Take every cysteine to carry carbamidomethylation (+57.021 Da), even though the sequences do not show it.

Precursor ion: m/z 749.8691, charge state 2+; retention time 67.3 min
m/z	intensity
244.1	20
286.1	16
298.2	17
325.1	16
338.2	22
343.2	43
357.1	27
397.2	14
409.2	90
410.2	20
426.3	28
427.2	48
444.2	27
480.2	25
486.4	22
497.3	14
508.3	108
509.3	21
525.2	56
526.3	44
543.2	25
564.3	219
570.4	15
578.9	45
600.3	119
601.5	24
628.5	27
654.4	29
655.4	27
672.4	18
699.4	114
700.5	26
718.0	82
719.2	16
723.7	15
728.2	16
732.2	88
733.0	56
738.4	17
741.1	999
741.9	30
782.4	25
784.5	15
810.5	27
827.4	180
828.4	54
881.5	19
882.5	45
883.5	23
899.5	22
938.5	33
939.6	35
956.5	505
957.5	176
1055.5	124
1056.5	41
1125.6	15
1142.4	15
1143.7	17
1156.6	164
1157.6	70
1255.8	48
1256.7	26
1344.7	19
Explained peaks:
b3: 343.2
y3: 357.1
b4-H2O: 426.3
b4-NH3: 427.2
b4: 444.2
y4: 486.4
b5-H2O: 525.2
b5: 543.2
y10++: 578.9
y5: 600.3
y5 isotope: 601.5
y11++: 628.5
b6-H2O: 654.4
y6: 699.4
y6 isotope: 700.5
precursor-H2O++: 741.1
b7-H2O: 782.4
y7-NH3: 810.5
y7: 827.4
y7 isotope: 828.4
b8-NH3: 882.5
b8-NH3 isotope: 883.5
b8: 899.5
y8-H2O: 938.5
y8: 956.5
y8 isotope: 957.5
y9: 1055.5
y9 isotope: 1056.5
y10: 1156.6
y10 isotope: 1157.6
y11: 1255.8
y11 isotope: 1256.7
Interpretation: QDVTVEQVNEAMK(+8)
How sure: confident, 99%
Modifications: a heavy SILAC label on K13
Error: +0.8 ppm
Cleavages seen: 9 of 12
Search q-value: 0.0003
Measured neutral mass: 1497.724 Da
Order not shown by the fragments: Q1-D2, A11-K13

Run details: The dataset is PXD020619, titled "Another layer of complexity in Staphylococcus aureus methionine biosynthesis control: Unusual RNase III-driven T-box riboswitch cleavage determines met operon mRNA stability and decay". Organism: Staphylococcus aureus subsp. aureus str. Newman. The protease here was trypsin. Fragmentation mode: CID. The fragment scans are low resolution (about ±0.5 m/z).